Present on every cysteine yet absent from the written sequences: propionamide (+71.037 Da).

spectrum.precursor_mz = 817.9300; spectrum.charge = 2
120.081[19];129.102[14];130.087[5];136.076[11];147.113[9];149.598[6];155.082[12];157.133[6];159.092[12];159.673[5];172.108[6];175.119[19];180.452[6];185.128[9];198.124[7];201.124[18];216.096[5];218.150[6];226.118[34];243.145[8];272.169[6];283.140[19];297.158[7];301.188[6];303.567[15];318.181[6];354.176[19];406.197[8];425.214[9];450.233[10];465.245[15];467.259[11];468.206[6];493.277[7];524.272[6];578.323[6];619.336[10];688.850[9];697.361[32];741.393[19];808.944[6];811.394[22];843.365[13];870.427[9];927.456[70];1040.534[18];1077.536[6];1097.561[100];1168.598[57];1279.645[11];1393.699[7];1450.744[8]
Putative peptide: LAGPQAGLGEYLFE(me)R - 90%
Elemental formula: C75H115N19O22 | Theoretical neutral mass: 1633.8464 Da | Bonds covered: 12 of 14 | Residues the ladder does not order: L1-A2, P4-Q5
Identified fragments:
175.119 y1
318.181 y2
465.245 y3
578.323 y4
741.393 y5
870.427 y6
927.456 y7
1040.534 y8
1097.561 y9
1168.598 y10
1393.699 y12
697.361 y12²⁺
1450.744 y13
185.128 b2
467.259 b5
1279.645 y11-NH3
688.850 y12-NH3²⁺
450.233 b5-NH3
157.133 a2
155.082 internal-GP
198.124 internal-PQ-CO
226.118 internal-PQ
283.140 internal-GPQ
297.158 internal-PQA
354.176 internal-AGPQ
406.197 internal-EYL
120.081 Imm-F
136.076 Imm-Y

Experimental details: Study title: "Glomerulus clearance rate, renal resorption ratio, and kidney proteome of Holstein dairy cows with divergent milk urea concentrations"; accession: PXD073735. Material from Bos taurus was analysed. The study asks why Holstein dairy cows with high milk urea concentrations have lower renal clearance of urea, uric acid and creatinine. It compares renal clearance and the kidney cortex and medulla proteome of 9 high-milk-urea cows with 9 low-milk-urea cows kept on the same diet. Sample details: strain: German Holstein; material: kidney cortex and medulla; medium: total mixed ration, 15% crude protein. Protease for the digest: trypsin. For these measurements the instrument was Q Exactive HF.